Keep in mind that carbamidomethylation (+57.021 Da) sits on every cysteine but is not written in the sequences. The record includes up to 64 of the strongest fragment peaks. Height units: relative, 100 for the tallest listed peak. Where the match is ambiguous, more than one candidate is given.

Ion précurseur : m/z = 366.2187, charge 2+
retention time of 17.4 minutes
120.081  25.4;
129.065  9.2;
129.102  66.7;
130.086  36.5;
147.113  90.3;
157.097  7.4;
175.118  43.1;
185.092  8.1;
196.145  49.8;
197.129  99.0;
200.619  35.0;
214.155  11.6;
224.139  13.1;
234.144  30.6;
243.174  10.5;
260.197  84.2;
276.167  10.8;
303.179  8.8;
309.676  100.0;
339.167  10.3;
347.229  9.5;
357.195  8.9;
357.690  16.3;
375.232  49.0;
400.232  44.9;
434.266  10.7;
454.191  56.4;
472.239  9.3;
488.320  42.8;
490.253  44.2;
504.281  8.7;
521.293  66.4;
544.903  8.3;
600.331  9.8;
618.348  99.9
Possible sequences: {"LPSSLSK": 0.99}
Theoretical neutral mass: 730.4225 Da; Explained intensity: 43%; Bond coverage: 6 of 6
Identified fragments:
  147.113 y1
  234.144 y2
  347.229 y3
  434.266 y4
  521.293 y5
  618.348 y6
  309.676 y6^2
  129.102 y1-H2O
  130.086 y1-NH3
  600.331 y6-H2O
  472.239 int. PSSLS

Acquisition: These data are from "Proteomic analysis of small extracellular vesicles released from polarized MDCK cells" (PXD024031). Organism(s): Canis lupus familiaris. The protease here was trypsin. Spectra were acquired on Q Exactive.